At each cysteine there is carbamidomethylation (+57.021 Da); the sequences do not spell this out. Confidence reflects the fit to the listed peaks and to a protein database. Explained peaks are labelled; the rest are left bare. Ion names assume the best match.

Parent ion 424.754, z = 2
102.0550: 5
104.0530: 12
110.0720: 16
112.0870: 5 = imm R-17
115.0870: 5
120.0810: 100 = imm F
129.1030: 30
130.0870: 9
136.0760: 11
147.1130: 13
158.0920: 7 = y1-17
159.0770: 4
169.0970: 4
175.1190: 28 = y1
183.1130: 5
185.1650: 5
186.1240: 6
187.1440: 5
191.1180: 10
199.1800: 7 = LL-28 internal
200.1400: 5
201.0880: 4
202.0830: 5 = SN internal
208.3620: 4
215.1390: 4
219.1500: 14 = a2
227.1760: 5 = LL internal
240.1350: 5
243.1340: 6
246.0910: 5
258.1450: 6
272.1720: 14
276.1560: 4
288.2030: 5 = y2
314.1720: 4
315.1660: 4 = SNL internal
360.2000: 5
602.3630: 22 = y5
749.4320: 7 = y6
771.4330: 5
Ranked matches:
* VFSNLLR	0.50
* VFSNLIR	0.50
Measured neutral mass: 847.493 Da

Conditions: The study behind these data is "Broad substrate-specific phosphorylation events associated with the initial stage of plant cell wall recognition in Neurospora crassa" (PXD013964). Source species: Neurospora crassa. Proteolysis: trypsin. Note that the instrument was Q Exactive.